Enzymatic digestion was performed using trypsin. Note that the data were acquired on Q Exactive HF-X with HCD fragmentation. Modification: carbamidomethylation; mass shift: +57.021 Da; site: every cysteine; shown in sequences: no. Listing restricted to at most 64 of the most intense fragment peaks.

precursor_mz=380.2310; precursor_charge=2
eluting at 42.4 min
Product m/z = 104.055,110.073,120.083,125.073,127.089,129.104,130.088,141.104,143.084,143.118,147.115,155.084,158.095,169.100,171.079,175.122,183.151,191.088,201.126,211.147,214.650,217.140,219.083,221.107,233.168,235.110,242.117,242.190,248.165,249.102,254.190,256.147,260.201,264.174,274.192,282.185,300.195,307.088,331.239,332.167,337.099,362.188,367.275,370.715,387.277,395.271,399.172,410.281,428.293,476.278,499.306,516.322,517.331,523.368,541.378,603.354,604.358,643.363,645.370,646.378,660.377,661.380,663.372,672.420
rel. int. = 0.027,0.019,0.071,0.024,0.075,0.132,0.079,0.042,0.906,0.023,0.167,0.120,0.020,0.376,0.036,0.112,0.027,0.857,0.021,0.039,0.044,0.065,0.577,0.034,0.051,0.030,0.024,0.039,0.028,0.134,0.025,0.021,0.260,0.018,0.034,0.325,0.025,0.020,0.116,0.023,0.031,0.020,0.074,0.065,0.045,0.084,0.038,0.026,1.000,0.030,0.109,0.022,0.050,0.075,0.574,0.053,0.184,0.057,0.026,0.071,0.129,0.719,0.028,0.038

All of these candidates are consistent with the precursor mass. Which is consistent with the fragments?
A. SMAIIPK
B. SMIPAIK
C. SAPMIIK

The peptide is SMIPAIK (B). Matching b and y ions: 4 for A, 9 for B and 3 for C.

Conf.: 99%
Labelled peaks:
m/z 104.055: imm. M
m/z 129.104: y1-H2O
m/z 130.088: y1-NH3
m/z 141.104: int PA-CO
m/z 147.115: y1
m/z 169.100: int PA
m/z 183.151: int IP-CO
m/z 191.088: a2
m/z 211.147: int IP
m/z 214.650: y4++
m/z 219.083: b2
m/z 242.190: y2-H2O
m/z 260.201: y2
m/z 282.185: int IPA
m/z 331.239: y3
m/z 332.167: b3
m/z 395.271: int IPAI
m/z 410.281: y4-H2O
m/z 428.293: y4
m/z 541.378: y5
m/z 672.420: y6